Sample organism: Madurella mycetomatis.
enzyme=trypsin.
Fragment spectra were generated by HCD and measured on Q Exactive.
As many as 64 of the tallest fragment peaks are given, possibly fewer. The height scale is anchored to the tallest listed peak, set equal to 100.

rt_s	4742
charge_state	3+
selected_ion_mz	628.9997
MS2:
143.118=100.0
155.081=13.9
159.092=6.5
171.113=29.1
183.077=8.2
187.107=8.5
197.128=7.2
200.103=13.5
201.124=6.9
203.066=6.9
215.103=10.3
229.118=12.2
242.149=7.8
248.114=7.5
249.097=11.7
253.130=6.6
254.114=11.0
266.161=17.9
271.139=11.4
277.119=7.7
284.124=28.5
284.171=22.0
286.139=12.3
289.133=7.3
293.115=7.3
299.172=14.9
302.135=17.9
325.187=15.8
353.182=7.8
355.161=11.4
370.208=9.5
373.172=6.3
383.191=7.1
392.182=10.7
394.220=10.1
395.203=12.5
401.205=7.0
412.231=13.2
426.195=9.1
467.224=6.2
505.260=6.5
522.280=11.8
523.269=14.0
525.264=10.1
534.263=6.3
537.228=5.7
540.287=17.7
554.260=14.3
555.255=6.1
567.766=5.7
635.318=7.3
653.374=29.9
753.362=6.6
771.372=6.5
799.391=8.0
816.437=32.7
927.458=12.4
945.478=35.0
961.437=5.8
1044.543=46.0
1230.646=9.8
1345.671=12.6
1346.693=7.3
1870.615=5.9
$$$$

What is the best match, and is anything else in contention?
GIQAAVDSVVEYLQQHK (confident)

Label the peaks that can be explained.
143.118 = a(2)+; 1044.543 = y(8)+; 945.478 = y(7)+; 816.437 = y(6)+; 653.374 = y(5)+; 171.113 = b(2)+; 284.124 = internal VDS-H2O; 284.171 = y(2)+; 302.135 = internal VDS; 266.161 = y(2)-H2O+; 540.287 = y(4)+; 299.172 = b(3)+; 523.269 = y(4)-NH3+; 200.103 = internal QA; 412.231 = y(3)+; 1345.671 = y(11)+; 395.203 = y(3)-NH3+; 927.458 = y(7)-H2O+; 286.139 = internal AVD; 229.118 = internal VE; 522.280 = y(4)-H2O+; 271.139 = internal QAA; 392.182 = internal VEY; 215.103 = internal VD; 394.220 = y(3)-H2O+; 1230.646 = y(10)+; 370.208 = b(4)+; 187.107 = internal SV; 353.182 = b(4)-NH3+; 242.149 = internal IQ; 293.115 = internal EY; 401.205 = internal VDSV; 203.066 = internal DS; 201.124 = internal VE-CO; 373.172 = internal AVDS